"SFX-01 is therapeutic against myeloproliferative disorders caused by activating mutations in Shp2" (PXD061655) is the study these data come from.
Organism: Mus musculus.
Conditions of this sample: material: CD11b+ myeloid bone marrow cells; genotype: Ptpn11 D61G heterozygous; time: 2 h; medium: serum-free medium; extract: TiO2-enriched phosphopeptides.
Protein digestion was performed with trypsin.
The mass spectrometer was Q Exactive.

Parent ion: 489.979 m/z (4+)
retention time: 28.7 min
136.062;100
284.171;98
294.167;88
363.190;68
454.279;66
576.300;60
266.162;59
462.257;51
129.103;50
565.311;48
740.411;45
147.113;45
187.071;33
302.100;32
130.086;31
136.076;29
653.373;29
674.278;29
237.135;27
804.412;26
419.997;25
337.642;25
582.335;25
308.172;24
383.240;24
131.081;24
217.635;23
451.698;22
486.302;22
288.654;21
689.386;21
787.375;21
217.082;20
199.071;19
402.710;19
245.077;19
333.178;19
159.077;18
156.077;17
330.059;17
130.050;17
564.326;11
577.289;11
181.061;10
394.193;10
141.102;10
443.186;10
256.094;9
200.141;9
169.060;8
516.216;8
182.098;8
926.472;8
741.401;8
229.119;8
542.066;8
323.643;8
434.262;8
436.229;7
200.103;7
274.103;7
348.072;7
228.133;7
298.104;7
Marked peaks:
147.113: y1 +K
284.171: y2 +H
383.240: y3 +V
454.279: y4 +A
582.335: y5 +Q
653.373: y6 +A
740.411: y7 +S
926.472: y9 +GE
294.167: b2 +RH
674.278: b5 +S(ph)VN
337.642: b5(2+)
451.698: b7(2+) +LD
516.216: b8(2+) +E
129.103: y1-H2O
130.086: y1-NH3
266.162: y2-H2O
565.311: y5-NH3
363.190: b3-H3PO4
182.098: b3-H3PO4(2+)
462.257: b4-H3PO4
576.300: b5-H3PO4
288.654: b5-H3PO4(2+)
689.386: b6-H3PO4
804.412: b7-H3PO4
402.710: b7-H3PO4(2+)
443.186: b7-NH3(2+)
131.081: int(SA-CO)
159.077: int(SA)
169.060: int(EG-H2O)
187.071: int(EG)
199.071: int(ES-H2O)
200.103: int(AQ)
200.141: int(NL-CO)
217.082: int(ES)
228.133: int(NL)
229.119: int(LD)
237.135: int(VH)
245.077: int(DE)
256.094: int(GES-H2O)
274.103: int(GES)
302.100: int(DEG)
308.172: int(AVH)
436.229: int(QAVH)
Call: RHS(ph)VNLDEGESAQAVHK (very high)
PTMs: phosphorylation on S3 | Elemental formula: C77H126N27O31P | Calculated mass: 1955.8851 Da | Cleavages seen: 11 of 16 | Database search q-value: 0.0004 | Precursor neutral mass: 1955.887 Da